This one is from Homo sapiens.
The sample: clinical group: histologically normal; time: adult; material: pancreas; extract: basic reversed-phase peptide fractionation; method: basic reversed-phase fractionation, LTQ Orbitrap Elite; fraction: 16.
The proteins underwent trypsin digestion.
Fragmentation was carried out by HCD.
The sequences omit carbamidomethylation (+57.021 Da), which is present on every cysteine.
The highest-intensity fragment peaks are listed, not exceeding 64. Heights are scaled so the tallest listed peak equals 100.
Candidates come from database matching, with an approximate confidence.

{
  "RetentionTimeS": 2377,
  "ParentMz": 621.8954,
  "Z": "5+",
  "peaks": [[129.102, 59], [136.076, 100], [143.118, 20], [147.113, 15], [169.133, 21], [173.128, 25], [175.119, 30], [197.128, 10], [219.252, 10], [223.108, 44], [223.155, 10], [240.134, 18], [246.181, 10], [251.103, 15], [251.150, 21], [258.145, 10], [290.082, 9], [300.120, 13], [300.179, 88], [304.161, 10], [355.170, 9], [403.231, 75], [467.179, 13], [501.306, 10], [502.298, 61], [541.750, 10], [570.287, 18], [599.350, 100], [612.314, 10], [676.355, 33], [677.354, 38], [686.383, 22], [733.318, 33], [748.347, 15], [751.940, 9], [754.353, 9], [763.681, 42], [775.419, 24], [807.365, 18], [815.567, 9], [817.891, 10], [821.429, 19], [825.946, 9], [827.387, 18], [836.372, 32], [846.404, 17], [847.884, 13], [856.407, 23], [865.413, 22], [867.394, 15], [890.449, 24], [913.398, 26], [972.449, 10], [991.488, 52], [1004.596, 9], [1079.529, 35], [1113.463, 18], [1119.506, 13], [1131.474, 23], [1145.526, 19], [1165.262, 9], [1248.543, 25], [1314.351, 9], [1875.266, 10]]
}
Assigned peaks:
| m/z | ion |
|---|---|
| 175.12 | y1 |
| 304.16 | y2 |
| 403.23 | y3 |
| 502.30 | y4 |
| 599.35 | y5 |
| 300.18 | y5++ |
| 686.38 | y6 |
| 865.41 | y16++ |
| 733.32 | b7 |
| 846.40 | b8 |
| 1119.51 | b11 |
| 1248.54 | b12 |
| 763.68 | b22+++ |
| 807.37 | b23+++ |
| 836.37 | b24+++ |
| 856.41 | y16-H2O++ |
| 972.45 | b10-H2O |
| 240.13 | int(IGS-H2O) |
| 258.15 | int(IGS) |
Candidates:
1) KAEESMGIGSEEKPGTGRDEAEMSPVVER [90%]
Mods: none; Calculated mass: 3104.4390 Da; Precursor error: +0.5 ppm; Explained intensity: 42%; Bond coverage: 12 of 28; Species: Homo sapiens; Observed mass: 3104.441 Da